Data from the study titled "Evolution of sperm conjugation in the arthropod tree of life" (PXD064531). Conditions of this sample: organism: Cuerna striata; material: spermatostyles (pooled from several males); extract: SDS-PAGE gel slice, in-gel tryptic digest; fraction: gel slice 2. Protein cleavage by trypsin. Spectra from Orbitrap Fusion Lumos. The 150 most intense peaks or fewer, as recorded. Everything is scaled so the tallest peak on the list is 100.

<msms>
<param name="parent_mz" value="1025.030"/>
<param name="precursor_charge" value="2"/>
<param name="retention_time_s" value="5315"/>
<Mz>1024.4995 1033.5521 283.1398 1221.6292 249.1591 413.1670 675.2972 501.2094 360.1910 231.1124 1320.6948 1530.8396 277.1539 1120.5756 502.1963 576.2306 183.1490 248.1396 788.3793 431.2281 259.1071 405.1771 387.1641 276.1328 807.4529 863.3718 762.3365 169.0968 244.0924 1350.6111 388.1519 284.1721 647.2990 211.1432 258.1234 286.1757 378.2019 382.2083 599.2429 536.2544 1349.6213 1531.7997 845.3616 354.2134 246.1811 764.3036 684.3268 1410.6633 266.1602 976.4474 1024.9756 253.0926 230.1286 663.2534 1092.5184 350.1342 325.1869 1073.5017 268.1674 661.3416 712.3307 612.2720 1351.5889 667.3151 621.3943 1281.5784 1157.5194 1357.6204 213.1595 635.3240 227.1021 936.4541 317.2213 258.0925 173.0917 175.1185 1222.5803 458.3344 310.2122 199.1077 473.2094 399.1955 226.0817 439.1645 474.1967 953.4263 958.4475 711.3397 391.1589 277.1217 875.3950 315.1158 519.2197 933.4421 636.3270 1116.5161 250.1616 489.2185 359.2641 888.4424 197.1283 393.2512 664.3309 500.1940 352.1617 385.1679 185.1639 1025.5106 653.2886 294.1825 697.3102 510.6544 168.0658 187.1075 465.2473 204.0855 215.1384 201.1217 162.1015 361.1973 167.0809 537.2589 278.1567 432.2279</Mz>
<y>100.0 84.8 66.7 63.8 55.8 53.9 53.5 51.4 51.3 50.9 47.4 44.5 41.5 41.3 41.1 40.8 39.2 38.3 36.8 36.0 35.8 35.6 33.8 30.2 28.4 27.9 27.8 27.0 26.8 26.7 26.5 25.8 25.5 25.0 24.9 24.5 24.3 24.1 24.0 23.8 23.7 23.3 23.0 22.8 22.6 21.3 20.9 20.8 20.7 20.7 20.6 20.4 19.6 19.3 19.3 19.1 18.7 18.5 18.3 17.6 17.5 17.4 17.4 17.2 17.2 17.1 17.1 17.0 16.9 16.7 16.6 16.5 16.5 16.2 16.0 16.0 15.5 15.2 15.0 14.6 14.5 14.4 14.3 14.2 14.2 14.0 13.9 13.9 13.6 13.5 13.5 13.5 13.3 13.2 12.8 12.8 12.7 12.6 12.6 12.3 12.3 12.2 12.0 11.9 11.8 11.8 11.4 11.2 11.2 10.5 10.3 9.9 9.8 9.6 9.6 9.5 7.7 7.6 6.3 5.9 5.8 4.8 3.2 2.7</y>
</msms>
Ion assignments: y_9 at 1033.5521, y_11 at 1221.6292, int(PEGE) at 413.1670, int(PEGEYV) at 675.2972, b_4-H2O at 501.2094, y_12 at 1320.6948, y_14 at 1530.8396, y_10 at 1120.5756, b_4-NH3 at 502.1963, int(PEGEY) at 576.2306, a_2 at 248.1396, b_2-NH3 at 259.1071, b_3 at 405.1771, b_3-H2O at 387.1641, b_2 at 276.1328, y_7 at 807.4529, b_3-NH3 at 388.1519, b_2-H2O at 258.1234, b_5-NH3 at 599.2429, y_2 at 246.1811, b_13-H2O at 1410.6633, int(GEY) at 350.1342, int(NPI) at 325.1869, b_6-NH3 at 712.3307, y_5 at 621.3943, y_4 at 458.3344, int(PIV) at 310.2122, b_6-H2O at 711.3397, int(FEN) at 391.1589, b_4 at 519.2197, y_3 at 359.2641
Likeliest peptide: QFENPIVTSPEGEYVIVK
Confidence: firm
Also possible: none
Formula: C94H145N21O30 | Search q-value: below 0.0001 | Order not fixed by the main ion series: Q1-F2, P5-I6, P10-E11, G12-E13, V17-K18